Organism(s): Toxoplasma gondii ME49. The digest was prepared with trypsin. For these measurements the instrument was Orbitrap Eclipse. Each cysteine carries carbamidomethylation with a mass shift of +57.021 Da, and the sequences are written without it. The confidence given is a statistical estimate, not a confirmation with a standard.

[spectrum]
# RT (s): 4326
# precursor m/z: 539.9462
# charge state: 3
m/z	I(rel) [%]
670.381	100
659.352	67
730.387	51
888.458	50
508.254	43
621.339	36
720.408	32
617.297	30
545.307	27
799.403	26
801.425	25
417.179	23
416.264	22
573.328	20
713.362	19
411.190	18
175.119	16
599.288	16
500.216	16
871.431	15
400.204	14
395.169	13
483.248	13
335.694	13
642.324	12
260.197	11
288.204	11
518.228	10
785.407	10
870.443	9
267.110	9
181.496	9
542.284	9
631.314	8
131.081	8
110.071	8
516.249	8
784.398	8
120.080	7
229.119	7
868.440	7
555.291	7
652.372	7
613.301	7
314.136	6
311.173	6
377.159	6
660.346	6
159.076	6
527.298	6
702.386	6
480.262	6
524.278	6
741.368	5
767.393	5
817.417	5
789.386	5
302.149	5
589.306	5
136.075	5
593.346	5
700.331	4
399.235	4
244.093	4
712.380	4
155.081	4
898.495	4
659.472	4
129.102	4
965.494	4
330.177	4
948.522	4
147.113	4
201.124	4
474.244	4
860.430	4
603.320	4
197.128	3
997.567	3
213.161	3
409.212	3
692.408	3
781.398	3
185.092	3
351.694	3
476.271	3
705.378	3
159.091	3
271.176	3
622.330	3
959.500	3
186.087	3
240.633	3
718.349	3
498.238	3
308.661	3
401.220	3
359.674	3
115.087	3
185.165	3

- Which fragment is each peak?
  immonium F 120.080; internal SA-CO 131.081; internal PG 155.081; internal SA 159.076; y1 175.119; internal AN 186.087; b2 197.128; internal IS 201.124; internal NE 244.093; y2-NH3 271.176; y2 288.204; internal PGF 302.149; y5 2+ 330.177; y3-NH3 399.235; b4 401.220; y3 416.264; internal PGFD 417.179; b5-H2O 498.238; b5 516.249; internal PGFDT 518.228; y4-H2O 527.298; y4 545.307; b6-H2O 599.288; b6 617.297; internal PGFDTI 631.314; y5-NH3 642.324; y5 659.352; a7 702.386; b7-H2O 712.380; y6-NH3 713.362; b7 730.387; y7-NH3 784.398; b8-H2O 799.403; y7 801.425; b8 817.417; b9-H2O 870.443; y8-NH3 871.431; b9 888.458; b10 959.500

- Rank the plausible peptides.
  1. VPGFDTISAANEQLR (confidence 99%)